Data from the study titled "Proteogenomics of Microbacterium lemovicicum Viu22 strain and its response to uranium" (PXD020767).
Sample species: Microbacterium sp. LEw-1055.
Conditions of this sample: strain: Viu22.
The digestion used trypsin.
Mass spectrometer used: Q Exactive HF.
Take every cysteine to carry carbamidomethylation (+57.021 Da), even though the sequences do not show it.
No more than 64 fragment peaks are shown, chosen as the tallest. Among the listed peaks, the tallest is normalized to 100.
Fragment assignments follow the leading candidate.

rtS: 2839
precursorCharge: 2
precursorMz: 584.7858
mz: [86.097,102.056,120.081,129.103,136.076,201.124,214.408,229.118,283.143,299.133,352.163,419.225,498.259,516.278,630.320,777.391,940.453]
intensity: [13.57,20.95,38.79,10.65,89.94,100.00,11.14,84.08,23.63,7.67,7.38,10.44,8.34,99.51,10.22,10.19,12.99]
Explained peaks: [(102.056, "Imm-E"), (120.081, "Imm-F"), (129.103, "y1-H2O"), (136.076, "Imm-Y"), (201.124, "a2"), (229.118, "b2"), (299.133, "internal PGGS"), (419.225, "y5"), (516.278, "y6"), (630.320, "y7"), (777.391, "y8"), (940.453, "y9")]
Possible sequences:
  VEYFNPGGSAK, 99%
Elemental formula: C53H77N13O17; Calculated mass: 1167.5560 Da; Backbone bonds with an ion: 5 of 10; Precursor neutral mass: 1167.557 Da; Order not shown by the fragments: V1-E2, G7-K11